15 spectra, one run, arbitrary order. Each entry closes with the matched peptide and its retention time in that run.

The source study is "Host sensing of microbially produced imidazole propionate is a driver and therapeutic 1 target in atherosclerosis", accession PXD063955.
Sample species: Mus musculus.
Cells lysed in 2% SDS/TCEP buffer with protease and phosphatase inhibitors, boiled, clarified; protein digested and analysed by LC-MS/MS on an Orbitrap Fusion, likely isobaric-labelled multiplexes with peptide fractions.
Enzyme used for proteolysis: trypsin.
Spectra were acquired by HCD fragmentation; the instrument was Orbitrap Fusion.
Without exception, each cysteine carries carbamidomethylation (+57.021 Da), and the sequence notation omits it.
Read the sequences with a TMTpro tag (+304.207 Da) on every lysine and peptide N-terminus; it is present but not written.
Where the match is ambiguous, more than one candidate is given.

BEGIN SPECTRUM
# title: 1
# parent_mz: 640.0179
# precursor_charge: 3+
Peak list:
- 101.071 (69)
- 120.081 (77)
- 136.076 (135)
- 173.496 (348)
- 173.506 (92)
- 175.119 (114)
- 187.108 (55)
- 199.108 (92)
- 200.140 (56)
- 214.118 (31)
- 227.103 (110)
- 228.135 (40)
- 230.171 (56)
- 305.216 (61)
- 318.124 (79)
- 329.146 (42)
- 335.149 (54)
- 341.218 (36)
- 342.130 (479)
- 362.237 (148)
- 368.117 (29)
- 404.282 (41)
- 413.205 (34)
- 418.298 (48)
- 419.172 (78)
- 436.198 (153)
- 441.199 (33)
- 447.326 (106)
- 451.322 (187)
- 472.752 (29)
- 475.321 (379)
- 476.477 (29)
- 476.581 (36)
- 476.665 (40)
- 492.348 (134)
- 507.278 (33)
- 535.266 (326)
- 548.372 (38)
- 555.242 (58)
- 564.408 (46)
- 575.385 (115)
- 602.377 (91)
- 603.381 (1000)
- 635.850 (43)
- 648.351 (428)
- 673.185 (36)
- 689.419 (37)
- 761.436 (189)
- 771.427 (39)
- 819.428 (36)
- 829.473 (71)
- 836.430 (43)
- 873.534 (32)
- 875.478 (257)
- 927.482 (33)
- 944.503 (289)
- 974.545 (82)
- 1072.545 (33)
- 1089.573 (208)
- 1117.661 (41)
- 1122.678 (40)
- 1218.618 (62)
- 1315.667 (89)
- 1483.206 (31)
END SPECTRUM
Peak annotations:
mz,ion
175.119,y1 +R
335.149,y2 +C
436.198,y3 +T
535.266,y4 +V
648.351,y5 +L
761.436,y6 +L
875.478,y7 +N
974.545,y8 +V
1089.573,y9 +D
1218.618,y10 +E
1315.667,y11 +P
362.237,b1 +G
475.321,b2 +L
603.381,b3 +Q
829.473,b5 +PE
944.503,b6 +D
318.124,y2-NH3
419.172,y3-NH3
1072.545,y9-NH3
927.482,b6-NH3
447.326,a2
575.385,a3
199.108,PE-CO internal
200.140,NL-CO internal
214.118,VN internal
227.103,PE internal
228.135,NL internal
329.146,DVN internal
341.218,NLL internal
342.130,PED internal
441.199,PEDV internal
555.242,PEDVN internal
101.071,imm Q
305.216,tag ion
Interpretation: GLQPEDVNLLVTCR (firm, 99%)
RT: 207.7 min

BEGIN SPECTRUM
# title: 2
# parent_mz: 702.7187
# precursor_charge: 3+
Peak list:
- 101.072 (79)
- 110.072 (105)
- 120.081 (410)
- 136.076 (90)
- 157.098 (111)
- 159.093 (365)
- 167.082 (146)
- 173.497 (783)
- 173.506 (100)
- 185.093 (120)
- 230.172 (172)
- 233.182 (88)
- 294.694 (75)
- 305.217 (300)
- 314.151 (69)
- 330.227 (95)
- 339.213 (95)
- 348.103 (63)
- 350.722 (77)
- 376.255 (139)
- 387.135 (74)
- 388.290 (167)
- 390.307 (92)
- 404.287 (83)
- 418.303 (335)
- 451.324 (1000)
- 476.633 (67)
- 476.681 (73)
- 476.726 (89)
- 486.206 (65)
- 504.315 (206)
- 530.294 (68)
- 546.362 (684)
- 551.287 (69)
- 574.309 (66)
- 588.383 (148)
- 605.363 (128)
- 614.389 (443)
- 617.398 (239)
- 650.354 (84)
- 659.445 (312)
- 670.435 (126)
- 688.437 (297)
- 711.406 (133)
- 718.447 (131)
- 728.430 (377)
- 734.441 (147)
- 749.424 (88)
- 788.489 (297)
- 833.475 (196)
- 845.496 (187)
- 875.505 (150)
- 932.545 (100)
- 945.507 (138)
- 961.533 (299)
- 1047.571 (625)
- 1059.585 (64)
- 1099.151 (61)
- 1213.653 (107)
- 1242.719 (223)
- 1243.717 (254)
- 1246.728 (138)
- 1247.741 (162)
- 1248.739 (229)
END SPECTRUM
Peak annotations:
mz,ion
451.324,y1 +K
614.389,y2 +Y
728.430,y3 +N
875.505,y4 +F
1059.585,y6 +PS
530.294,y6++
418.303,b1 +L
546.362,b2 +Q
659.445,b3 +I
788.489,b4 +E
932.545,b6 +GS
1047.571,b7 +D
711.406,y3-NH3
945.507,y5-NH3
1213.653,b9-H2O
390.307,a1
157.098,PS-CO internal
167.082,PS-H2O internal
185.093,PS internal
101.072,imm Q
120.081,imm F
136.076,imm Y
305.217,tag ion
Interpretation: LQIEGSDPSFNYK (firm, 99%)
RT: 188.4 min

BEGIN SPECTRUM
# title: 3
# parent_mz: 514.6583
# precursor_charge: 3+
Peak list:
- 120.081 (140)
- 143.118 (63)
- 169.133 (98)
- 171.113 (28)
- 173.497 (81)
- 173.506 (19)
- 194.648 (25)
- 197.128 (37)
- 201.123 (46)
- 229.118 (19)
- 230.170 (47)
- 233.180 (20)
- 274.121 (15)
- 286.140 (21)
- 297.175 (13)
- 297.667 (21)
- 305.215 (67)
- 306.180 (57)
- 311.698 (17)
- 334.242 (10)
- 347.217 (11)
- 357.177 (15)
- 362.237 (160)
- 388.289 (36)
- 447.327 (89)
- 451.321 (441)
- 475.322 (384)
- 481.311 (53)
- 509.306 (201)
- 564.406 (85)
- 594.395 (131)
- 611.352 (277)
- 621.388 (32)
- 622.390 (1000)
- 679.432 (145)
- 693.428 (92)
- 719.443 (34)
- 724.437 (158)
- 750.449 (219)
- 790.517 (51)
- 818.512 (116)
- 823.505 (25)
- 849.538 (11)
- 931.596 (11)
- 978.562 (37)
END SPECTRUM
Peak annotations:
mz,ion
451.321,y1 +K
564.406,y2 +L
679.432,y3 +D
849.538,y5 +GI
362.237,b1 +G
509.306,b2 +F
622.390,b3 +I
693.428,b4 +A
750.449,b5 +G
978.562,b7 +ID
334.242,a1
481.311,a2
594.395,a3
143.118,GI-CO internal
171.113,GI internal
201.123,ID-CO internal
229.118,ID internal
286.140,GID internal
357.177,AGID internal
120.081,imm F
305.215,tag ion
Interpretation: GFIAGIDLK (firm, 99%)
Another precursor seems to contribute: GIFPVLCK [z=3] - b2 475.322, y2 611.352, b4 719.443, y3 724.437, b5 818.512, y4 823.505, b6 931.596
RT: 238.7 min

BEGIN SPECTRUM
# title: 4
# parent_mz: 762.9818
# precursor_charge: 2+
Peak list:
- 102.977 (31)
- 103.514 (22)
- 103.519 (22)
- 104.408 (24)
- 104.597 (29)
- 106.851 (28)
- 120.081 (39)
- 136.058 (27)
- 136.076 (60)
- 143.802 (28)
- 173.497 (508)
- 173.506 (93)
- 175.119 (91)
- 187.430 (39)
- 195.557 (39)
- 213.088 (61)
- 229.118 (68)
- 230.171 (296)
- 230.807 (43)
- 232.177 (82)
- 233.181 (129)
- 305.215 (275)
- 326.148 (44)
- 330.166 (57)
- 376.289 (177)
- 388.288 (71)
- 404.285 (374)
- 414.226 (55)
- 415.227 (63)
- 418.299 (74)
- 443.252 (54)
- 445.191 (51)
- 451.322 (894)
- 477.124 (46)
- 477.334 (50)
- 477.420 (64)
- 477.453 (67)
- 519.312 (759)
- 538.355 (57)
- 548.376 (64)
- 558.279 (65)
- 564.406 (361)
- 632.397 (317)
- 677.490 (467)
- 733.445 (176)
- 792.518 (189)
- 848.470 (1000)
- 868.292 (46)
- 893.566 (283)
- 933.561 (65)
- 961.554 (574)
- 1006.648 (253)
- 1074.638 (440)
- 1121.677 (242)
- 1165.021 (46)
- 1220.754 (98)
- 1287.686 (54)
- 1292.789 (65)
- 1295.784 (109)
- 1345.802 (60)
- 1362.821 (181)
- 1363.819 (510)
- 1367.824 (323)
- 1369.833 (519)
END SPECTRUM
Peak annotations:
mz,ion
451.322,y1 +K
564.406,y2 +I
677.490,y3 +L
792.518,y4 +D
893.566,y5 +T
1006.648,y6 +I
1121.677,y7 +D
404.285,b1 +V
519.312,b2 +D
632.397,b3 +I
733.445,b4 +T
848.470,b5 +D
961.554,b6 +L
1074.638,b7 +I
376.289,a1
933.561,a6
229.118,DI internal
330.166,DIT internal
443.252,ITDL internal
305.215,tag ion
Interpretation: VDITDLIK (firm, 99%)
RT: 262.0 min

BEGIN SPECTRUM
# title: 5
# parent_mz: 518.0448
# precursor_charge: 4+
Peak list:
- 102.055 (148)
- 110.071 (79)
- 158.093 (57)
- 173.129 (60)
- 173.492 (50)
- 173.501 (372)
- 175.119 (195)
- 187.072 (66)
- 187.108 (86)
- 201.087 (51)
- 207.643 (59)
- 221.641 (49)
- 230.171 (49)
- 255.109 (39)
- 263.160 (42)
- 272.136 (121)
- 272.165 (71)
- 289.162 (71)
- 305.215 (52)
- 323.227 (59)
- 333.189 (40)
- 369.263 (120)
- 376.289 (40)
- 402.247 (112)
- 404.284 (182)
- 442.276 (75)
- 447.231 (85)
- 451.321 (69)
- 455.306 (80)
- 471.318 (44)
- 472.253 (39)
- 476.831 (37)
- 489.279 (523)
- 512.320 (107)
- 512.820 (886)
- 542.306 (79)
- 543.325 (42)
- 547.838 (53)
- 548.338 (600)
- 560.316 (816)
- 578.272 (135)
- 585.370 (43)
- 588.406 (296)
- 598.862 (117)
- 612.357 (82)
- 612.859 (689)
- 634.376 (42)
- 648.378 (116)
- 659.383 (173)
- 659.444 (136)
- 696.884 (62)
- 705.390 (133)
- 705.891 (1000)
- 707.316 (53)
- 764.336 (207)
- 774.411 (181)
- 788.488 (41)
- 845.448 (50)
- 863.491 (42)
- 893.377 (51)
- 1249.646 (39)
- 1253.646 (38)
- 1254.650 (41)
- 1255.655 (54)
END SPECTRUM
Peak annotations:
mz,ion
175.119,y1 +R
289.162,y2 +N
402.247,y3 +L
489.279,y4 +S
560.316,y5 +A
659.383,y6 +V
774.411,y7 +D
845.448,y8 +A
369.263,b1++ +K
455.306,b3++ +AT
512.820,b4++ +D
548.338,b5++ +A
612.859,b6++ +E
648.378,b7++ +A
705.891,b8++ +D
158.093,y1-NH3
272.136,y2-NH3
472.253,y4-NH3
542.306,y5-H2O
696.884,b8-H2O++
187.072,DA internal
201.087,AE internal
102.055,imm E
305.215,tag ion
Interpretation: KATDAEADVASLNR (firm, 99%)
RT: 99.0 min

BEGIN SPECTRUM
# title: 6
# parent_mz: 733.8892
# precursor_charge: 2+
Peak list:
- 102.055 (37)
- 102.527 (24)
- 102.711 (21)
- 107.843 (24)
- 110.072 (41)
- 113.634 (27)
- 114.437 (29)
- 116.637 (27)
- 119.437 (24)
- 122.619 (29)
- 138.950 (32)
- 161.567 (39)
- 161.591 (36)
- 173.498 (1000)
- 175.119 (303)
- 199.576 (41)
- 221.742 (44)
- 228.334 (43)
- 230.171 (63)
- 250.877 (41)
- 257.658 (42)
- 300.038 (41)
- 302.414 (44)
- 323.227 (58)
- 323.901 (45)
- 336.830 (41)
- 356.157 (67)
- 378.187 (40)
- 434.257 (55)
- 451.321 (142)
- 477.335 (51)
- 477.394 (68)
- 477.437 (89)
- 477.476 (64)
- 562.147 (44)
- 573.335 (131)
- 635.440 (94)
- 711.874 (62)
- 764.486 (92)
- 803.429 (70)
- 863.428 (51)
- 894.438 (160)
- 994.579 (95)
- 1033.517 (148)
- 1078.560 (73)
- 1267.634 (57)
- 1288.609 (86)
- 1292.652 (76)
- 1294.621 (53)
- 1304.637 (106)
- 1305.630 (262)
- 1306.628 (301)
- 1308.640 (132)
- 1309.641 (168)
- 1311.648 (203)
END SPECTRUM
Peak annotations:
mz,ion
175.119,y1 +R
573.335,y5
803.429,y7 +TE
1033.517,y9 +TE
434.257,b1 +E
894.438,b5
1078.560,b7 +LA
1292.652,b9 +VD
102.055,imm E
Interpretation: ETETELAVDR (firm, 98%)
RT: 75.0 min

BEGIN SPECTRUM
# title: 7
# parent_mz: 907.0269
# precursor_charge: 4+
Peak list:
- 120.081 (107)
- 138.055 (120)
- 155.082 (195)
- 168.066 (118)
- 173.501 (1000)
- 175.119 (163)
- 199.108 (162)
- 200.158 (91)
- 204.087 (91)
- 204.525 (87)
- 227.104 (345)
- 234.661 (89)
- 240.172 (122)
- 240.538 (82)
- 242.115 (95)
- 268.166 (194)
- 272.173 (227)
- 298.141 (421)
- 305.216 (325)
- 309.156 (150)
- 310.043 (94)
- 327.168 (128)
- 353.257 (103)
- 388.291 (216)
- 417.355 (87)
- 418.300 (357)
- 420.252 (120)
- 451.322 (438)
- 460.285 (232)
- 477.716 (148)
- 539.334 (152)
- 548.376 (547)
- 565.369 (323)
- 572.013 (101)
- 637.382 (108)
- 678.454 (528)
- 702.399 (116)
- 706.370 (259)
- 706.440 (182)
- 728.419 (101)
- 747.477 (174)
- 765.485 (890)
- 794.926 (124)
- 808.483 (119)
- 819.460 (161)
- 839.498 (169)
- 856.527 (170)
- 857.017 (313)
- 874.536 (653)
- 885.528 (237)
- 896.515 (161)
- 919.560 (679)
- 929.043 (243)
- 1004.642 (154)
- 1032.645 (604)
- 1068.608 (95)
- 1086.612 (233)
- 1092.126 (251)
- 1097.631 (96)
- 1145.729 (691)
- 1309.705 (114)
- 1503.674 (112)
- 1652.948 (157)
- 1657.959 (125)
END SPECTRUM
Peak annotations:
mz,ion
451.322,y1 +K
548.376,y2 +P
706.440,y4 +GT
874.536,y6 +PA
1086.612,y8 +PD
808.483,y10++ +PK
539.334,y10+++
857.017,y11++ +P
885.528,y12++ +G
929.043,y13++ +S
1092.126,y16++ +PTQ
728.419,y16+++
418.300,b1 +L
565.369,b2 +F
678.454,b3 +I
765.485,b4 +S
919.560,b6 +PG
1032.645,b7 +L
1145.729,b8 +L
856.527,y6-H2O
1068.608,y8-H2O
747.477,b4-H2O
155.082,PG internal
199.108,PT internal
227.104,PE internal
242.115,SPG internal
268.166,PGL internal
298.141,PEA internal
309.156,PTQ-H2O internal
327.168,PTQ internal
839.498,PPKPD internal
120.081,imm F
305.216,tag ion
Interpretation: LFISPGLLPEAPTQSGPPKPDPAGTPK (firm, 99%)
RT: 279.7 min

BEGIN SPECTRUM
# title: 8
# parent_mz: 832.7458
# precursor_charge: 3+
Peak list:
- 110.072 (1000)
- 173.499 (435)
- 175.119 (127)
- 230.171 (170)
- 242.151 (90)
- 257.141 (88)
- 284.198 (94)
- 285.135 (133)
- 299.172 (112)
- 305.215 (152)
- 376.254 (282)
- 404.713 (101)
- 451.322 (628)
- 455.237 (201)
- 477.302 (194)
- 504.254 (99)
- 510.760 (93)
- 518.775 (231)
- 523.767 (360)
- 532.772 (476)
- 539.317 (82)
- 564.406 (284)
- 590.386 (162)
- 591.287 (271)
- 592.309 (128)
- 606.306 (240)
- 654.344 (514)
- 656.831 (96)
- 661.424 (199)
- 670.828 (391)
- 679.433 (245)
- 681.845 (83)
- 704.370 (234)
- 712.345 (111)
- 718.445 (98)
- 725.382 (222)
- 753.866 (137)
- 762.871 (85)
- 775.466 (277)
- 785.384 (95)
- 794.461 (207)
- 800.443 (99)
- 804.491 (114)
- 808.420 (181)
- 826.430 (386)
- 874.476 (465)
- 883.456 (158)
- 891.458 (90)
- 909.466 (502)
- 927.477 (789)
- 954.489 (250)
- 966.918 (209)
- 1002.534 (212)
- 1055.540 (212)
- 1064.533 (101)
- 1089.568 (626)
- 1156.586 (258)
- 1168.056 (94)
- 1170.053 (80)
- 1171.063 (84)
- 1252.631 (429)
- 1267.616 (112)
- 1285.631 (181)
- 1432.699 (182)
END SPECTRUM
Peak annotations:
mz,ion
451.322,y1 +K
564.406,y2 +I
679.433,y3 +D
794.461,y4 +D
954.489,y5 +C
1055.540,y6 +T
1156.586,y7 +T
1285.631,y8 +E
1432.699,y9 +F
785.384,y10++ +H
376.254,b1 +A
539.317,b2 +Y
654.344,b3 +D
725.382,b4 +A
826.430,b5 +T
927.477,b6 +T
1064.533,b7 +H
532.772,b7++
606.306,b8++ +F
670.828,b9++ +E
966.918,b14++
661.424,y3-H2O
1267.616,y8-H2O
808.420,b5-H2O
909.466,b6-H2O
523.767,b7-H2O++
712.345,b10-H2O++
762.871,b11-H2O++
257.141,HF-CO internal
285.135,HF internal
110.072,imm H
305.215,tag ion
Interpretation: AYDATTHFETTCDDIK (firm, 99%)
RT: 126.9 min

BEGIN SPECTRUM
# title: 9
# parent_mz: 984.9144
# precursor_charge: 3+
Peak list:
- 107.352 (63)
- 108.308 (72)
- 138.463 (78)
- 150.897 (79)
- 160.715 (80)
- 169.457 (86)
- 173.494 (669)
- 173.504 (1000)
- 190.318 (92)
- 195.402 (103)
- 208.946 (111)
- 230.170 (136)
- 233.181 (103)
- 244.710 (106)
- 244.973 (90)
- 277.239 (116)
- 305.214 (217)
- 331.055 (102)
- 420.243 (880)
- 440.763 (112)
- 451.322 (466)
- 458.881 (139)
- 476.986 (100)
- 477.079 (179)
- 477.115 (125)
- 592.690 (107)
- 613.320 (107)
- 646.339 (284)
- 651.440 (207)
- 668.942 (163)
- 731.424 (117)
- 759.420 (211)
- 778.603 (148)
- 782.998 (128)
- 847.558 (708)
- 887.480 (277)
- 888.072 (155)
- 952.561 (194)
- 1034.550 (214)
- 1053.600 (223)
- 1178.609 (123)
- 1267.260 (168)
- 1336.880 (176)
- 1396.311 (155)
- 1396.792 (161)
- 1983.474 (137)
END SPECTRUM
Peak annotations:
mz,ion
451.322,y1 +K
651.440,y3 +TV
847.558,y5 +PV
1336.880,y7 +GK
668.942,y7++
782.998,y9++ +EV
888.072,y11++ +PL
1267.260,y18++
420.243,b1 +D
646.339,b3 +PE
759.420,b4 +I
887.480,b5 +Q
1034.550,b6 +F
1178.609,b8 +SG
1053.600,b14++
731.424,a4
305.214,tag ion
Interpretation: DPEIQFSGPLEVGKPVTVK (firm, 99%)
RT: 237.2 min

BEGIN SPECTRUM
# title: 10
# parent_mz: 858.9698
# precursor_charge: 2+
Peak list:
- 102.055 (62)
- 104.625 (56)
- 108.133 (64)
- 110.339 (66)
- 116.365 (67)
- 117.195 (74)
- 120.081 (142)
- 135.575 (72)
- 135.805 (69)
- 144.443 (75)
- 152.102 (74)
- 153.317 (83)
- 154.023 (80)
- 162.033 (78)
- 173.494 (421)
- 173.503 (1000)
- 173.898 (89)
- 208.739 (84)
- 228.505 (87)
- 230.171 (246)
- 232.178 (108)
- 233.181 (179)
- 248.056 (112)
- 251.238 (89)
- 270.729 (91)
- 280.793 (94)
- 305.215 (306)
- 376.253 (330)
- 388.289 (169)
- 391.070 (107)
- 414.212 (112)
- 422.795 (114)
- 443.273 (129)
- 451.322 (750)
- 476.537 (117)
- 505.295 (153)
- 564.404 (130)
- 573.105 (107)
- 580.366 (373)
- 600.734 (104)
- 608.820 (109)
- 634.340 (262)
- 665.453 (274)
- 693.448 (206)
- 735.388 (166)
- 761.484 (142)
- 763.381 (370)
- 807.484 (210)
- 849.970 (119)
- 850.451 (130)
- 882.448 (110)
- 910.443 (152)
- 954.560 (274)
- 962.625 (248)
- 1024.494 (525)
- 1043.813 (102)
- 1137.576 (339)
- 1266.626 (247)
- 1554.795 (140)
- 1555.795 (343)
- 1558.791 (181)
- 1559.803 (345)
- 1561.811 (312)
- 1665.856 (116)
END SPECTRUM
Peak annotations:
mz,ion
451.322,y1 +K
580.366,y2 +E
693.448,y3 +I
807.484,y4 +N
954.560,y5 +F
376.253,b1 +A
505.295,b2 +E
634.340,b3 +E
763.381,b4 +E
910.443,b5 +F
1024.494,b6 +N
1137.576,b7 +I
1266.626,b8 +E
735.388,a4
849.970,prec-H2O++
850.451,prec-NH3++
102.055,imm E
120.081,imm F
305.215,tag ion
Interpretation: AEEEFNIEK (firm, 99%)
RT: 136.4 min

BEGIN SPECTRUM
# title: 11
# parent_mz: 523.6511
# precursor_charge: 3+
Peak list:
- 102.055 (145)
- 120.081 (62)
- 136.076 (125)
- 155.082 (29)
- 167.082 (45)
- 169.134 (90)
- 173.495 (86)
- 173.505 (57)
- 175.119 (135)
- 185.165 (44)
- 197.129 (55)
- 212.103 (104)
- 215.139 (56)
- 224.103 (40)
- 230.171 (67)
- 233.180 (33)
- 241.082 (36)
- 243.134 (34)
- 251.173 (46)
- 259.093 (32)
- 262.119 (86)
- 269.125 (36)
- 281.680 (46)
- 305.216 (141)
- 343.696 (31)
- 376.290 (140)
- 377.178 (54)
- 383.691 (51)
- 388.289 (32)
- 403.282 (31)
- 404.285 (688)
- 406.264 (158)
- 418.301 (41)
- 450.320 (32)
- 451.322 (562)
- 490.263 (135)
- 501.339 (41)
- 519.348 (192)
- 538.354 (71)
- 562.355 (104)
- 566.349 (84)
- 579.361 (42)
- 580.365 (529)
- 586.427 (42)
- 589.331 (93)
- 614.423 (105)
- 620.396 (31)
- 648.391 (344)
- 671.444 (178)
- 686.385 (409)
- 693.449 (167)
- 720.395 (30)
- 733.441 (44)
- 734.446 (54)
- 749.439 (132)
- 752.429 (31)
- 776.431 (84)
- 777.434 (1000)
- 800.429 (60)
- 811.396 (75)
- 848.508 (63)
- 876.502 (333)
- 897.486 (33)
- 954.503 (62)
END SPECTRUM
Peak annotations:
mz,ion
451.322,y1 +K
580.365,y2 +E
693.449,y3 +I
406.264,b1 +T
519.348,b2 +I
648.391,b3 +E
777.434,b4 +E
876.502,b5 +V
562.355,y2-H2O
281.680,y2-H2O++
501.339,b2-H2O
620.396,a3
749.439,a4
848.508,a5
215.139,IE-CO internal
241.082,EE-H2O internal
243.134,IE internal
259.093,EE internal
102.055,imm E
305.216,tag ion
Interpretation: TIEEVIEK (firm, 98%)
Another precursor seems to contribute: VPIGPNPVLSDR [z=3] - y1 175.119, y3 377.178, y4 490.263, y5 589.331, b3 614.423, b4 671.444, y6 686.385, y7 800.429, y8 897.486, y9 954.503
RT: 163.3 min

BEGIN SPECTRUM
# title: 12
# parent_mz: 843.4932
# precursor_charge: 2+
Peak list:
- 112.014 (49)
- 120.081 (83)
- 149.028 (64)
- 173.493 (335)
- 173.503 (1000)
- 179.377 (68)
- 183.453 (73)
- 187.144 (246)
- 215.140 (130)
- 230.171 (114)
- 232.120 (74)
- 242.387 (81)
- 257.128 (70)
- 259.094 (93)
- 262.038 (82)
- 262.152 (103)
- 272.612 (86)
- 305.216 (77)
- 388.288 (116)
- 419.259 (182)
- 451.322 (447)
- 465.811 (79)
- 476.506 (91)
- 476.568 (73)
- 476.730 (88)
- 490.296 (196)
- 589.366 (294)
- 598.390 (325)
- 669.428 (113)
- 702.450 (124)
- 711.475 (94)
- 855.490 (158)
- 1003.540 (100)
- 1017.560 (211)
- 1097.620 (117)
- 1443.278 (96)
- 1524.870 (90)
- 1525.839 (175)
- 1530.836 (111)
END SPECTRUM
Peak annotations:
mz,ion
451.322,y1 +K
669.428,y3 +FA
855.490,y5 +AD
1097.620,y7 +LE
419.259,b1 +N
490.296,b2 +A
589.366,b3 +V
702.450,b4 +L
1017.560,b7 +EAD
120.081,imm F
305.216,tag ion
Interpretation: NAVLEADFAK (firm, 98%)
RT: 167.1 min

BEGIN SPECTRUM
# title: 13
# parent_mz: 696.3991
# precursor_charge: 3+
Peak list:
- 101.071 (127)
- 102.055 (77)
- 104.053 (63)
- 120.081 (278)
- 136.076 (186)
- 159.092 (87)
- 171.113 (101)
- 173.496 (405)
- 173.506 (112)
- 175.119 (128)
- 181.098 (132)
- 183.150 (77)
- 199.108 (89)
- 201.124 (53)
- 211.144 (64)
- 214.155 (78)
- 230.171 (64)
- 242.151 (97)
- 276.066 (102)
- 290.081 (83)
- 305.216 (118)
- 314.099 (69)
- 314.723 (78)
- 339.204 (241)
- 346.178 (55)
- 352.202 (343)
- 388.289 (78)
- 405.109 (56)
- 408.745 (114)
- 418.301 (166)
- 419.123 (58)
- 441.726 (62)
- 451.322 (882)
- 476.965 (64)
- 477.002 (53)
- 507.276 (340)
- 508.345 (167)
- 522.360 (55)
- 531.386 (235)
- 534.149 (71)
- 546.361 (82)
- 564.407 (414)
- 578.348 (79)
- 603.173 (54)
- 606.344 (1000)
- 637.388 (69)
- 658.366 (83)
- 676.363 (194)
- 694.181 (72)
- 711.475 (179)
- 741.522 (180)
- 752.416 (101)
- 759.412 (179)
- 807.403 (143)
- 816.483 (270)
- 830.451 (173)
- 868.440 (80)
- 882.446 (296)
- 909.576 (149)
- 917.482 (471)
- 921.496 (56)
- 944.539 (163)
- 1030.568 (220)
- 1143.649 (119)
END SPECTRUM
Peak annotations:
mz,ion
175.119,y1 +R
658.366,y5
759.412,y6 +T
830.451,y7 +A
917.482,y8 +S
1030.568,y9 +L
1143.649,y10 +L
507.276,b2 +SD
606.344,b3 +V
816.483,b5 +PI
944.539,b6 +Q
578.348,a3
339.204,PIQ internal
101.071,imm Q
305.216,tag ion
Interpretation: SDVPIQLLSATNQIQR (firm, 99%)
RT: 228.7 min

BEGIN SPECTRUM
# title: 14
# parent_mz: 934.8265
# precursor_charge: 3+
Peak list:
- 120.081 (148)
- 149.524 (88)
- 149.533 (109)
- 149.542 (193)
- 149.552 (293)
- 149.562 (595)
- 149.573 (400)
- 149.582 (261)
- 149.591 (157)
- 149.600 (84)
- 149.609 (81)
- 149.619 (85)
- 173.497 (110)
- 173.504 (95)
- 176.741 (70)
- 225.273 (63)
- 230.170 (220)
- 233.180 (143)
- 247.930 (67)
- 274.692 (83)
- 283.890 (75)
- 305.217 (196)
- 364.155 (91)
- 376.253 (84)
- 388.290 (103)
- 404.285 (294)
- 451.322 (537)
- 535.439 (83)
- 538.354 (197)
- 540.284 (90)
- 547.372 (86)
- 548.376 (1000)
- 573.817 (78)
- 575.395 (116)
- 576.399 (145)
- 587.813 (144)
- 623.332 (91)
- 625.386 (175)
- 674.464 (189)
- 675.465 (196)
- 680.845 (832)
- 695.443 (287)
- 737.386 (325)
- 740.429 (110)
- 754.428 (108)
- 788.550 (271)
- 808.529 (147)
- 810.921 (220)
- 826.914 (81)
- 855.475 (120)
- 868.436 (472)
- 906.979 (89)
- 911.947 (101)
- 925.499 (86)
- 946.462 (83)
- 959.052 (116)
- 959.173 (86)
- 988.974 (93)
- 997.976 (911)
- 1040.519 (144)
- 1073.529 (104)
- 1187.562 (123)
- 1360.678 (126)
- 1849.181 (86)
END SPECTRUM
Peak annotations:
mz,ion
451.322,y1 +K
548.376,y2 +P
274.692,y2++
695.443,y3 +F
808.529,y4 +I
587.813,b8++
623.332,b9++ +A
1360.678,b10 +D
680.845,b10++
737.386,b11++ +L
810.921,b12++ +F
868.436,b13++ +D
911.947,b14++ +S
997.976,b16++ +GD
988.974,b16-H2O++
120.081,imm F
305.217,tag ion
Interpretation: SRPQTGNEADLFDSGDIFPK (firm, 99%)
RT: 201.0 min

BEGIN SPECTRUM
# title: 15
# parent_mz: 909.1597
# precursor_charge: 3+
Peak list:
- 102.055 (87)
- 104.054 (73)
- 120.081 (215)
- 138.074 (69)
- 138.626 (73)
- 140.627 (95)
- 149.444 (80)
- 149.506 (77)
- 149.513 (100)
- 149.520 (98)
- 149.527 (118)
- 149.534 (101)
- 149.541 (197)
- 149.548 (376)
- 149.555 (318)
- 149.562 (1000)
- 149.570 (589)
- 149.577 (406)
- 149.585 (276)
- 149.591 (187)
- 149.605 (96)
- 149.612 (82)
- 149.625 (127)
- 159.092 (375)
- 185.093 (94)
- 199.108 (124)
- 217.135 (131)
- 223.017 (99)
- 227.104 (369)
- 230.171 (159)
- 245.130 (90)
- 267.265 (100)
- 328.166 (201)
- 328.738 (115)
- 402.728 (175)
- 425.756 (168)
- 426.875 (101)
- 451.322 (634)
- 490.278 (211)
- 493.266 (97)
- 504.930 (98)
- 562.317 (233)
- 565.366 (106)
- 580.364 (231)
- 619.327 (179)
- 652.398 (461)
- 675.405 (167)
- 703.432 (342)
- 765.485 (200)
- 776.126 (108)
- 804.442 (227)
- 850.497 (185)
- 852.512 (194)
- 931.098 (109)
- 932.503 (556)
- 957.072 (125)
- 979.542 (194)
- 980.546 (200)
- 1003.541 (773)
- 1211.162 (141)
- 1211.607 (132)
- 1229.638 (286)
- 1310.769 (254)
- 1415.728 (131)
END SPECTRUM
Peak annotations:
mz,ion
451.322,y1 +K
565.366,y2 +N
652.398,y3 +S
765.485,y4 +I
852.512,y5 +S
1310.769,y9
562.317,b3 +AGE
675.405,b4 +L
804.442,b5 +E
932.503,b6 +Q
1003.541,b7 +A
1229.638,b9 +PE
1415.728,b10 +W
102.055,imm E
120.081,imm F
159.092,imm W
Interpretation: AGELEQAPEWPFTLSISNK (firm, 99%)
RT: 305.7 min